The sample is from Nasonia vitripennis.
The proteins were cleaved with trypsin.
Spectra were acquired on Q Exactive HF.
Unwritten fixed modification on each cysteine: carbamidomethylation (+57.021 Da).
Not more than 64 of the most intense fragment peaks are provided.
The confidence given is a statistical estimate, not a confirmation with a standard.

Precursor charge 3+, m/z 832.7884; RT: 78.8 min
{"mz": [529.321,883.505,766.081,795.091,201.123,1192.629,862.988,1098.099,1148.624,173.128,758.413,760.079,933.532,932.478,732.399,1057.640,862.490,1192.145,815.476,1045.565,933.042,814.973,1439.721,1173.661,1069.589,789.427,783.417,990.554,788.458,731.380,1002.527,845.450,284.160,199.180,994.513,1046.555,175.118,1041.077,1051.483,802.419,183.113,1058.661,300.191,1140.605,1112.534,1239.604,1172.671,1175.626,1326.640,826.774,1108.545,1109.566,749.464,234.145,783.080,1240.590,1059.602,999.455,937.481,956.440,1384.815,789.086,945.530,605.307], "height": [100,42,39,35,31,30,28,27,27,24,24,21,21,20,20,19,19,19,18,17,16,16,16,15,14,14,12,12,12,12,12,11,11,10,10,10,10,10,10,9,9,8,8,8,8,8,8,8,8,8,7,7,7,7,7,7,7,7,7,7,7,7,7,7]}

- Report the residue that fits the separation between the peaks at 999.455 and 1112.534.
  Delta = 113.079; match: leucine or isoleucine (L/I) (residue mass 113.084).

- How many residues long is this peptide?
  24 amino acid residues.

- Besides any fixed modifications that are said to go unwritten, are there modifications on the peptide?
  No, none to report.

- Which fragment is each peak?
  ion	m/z
y10++	529.32
y16++	883.51
y22+++	766.08
y23+++	795.09
b2+	201.12
y21++	1098.10
y22++	1148.62
a2+	173.13
y21+++	732.40
y10+	1057.64
y23++	1192.15
y15++ M+1	815.48
y17++	933.04
y15++	814.97
b14+	1439.72
y20++	1069.59
y18++	990.55
y8+	788.46
b3-H2O+	284.16
y19++	1041.08
b2-H2O+	183.11
int VSL	300.19
b11+	1112.53
y11+	1172.67
b23++	1175.63
parent-H2O+++	826.77
y14++	749.46
y2+	234.15
b10+	999.46
y13+	1384.82

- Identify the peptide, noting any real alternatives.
  ISTGGTDVHMLLVDLRPVSLTGSK
ID confidence: 0.99